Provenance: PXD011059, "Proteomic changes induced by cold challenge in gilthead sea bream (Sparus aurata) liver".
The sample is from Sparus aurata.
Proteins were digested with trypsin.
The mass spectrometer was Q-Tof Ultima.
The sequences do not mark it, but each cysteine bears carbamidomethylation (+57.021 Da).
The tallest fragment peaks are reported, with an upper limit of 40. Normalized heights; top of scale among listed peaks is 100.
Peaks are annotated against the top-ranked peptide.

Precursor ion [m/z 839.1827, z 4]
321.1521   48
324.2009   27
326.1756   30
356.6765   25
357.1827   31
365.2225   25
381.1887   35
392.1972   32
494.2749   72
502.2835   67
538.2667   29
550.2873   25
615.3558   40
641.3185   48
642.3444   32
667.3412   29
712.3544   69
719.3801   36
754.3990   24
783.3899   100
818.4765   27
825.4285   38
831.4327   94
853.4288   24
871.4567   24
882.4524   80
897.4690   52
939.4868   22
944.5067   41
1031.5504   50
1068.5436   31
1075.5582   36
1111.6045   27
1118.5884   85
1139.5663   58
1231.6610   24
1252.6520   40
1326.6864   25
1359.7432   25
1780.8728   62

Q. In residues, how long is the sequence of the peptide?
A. A total of 33 residues.

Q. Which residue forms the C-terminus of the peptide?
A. That is lysine (K).

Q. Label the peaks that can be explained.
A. 365.2225 -> y3 +AFK | 502.2835 -> y4 +H | 615.3558 -> y5 +L | 831.4327 -> y7 +SE | 944.5067 -> y8 +L | 1031.5504 -> y9 +S | 1118.5884 -> y10 +S | 1231.6610 -> y11 +L | 1359.7432 -> y13 +GA | 381.1887 -> b4 | 494.2749 -> b5 +I | 641.3185 -> b6 +M[Oxidation] | 321.1521 -> b6 2+ | 712.3544 -> b7 +A | 356.6765 -> b7 2+ | 783.3899 -> b8 +A | 392.1972 -> b8 2+ | 882.4524 -> b9 +V | 939.4868 -> b10 +G | 1139.5663 -> b12 +EA | 1252.6520 -> b13 +I | 719.3801 -> b15 2+ +GK | 1780.8728 -> b18 +IDD | 1075.5582 -> b12-CH4SO

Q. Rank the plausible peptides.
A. {"HGSVIM[Oxidation]AAVGEAIGKIDDLTGALSSLSELHAFK": "99%"}

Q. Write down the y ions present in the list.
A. y3, y4, y5, y7, y8, y9, y10, y11 and y13.

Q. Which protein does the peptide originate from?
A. Alpha-2 globin (Q19LH2), residues 60 to 92.

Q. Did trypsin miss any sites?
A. 1 missed: after K15.